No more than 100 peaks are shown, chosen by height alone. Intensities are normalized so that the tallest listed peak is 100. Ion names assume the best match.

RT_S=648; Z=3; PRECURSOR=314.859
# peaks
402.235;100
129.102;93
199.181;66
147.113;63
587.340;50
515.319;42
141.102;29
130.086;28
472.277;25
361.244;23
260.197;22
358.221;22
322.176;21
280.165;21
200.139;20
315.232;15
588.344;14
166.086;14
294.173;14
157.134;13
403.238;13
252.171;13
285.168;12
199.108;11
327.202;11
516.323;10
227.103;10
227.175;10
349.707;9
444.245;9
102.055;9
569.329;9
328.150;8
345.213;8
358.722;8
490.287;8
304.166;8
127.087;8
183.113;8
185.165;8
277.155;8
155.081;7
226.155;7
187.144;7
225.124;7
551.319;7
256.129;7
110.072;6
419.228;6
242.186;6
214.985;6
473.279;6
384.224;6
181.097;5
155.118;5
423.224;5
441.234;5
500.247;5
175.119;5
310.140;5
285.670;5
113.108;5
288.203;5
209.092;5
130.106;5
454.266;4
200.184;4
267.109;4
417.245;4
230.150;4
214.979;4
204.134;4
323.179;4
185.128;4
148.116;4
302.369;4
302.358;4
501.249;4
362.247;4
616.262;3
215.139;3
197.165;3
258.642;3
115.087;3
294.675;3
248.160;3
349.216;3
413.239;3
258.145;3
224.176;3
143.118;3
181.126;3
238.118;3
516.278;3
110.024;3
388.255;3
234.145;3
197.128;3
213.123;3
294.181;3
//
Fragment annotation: 147.113 is y1 +K; 260.197 is y2 +I; 361.244 is y3 +T; 181.126 is y3 2+; 490.287 is y4 +E; 587.340 is y5 +P; 294.173 is y5 2+; 358.221 is y6 2+ +K; 129.102 is y1-H2O; 130.086 is y1-NH3; 242.186 is y2-H2O; 472.277 is y4-H2O; 569.329 is y5-H2O; 285.168 is y5-H2O 2+; 349.216 is y6-H2O 2+; 349.707 is y6-NH3 2+; 200.139 is a2; 310.140 is internal PET-H2O; 328.150 is internal PET; 441.234 is internal PETI; 102.055 is immonium E; 130.106 is y1-H2O M+1; 148.116 is y1 M+1; 285.670 is y5-H2O 2+ M+1; 294.675 is y5 2+ M+1; 358.722 is y6 2+ M+1; 362.247 is y3 M+1; 473.279 is y4-H2O M+1; 588.344 is y5 M+1
Peptide matches:
  NIKPETIK [0.99]
Monoisotopic mass: 941.5546 Da
Bonds covered: 6 of 7
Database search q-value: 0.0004
Order not shown by the fragments: N1-I2

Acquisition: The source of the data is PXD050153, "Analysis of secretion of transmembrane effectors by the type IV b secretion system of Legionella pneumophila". Species sampled: Legionella pneumophila. Protease: trypsin. MS/MS on Q Exactive, fragmentation by HCD.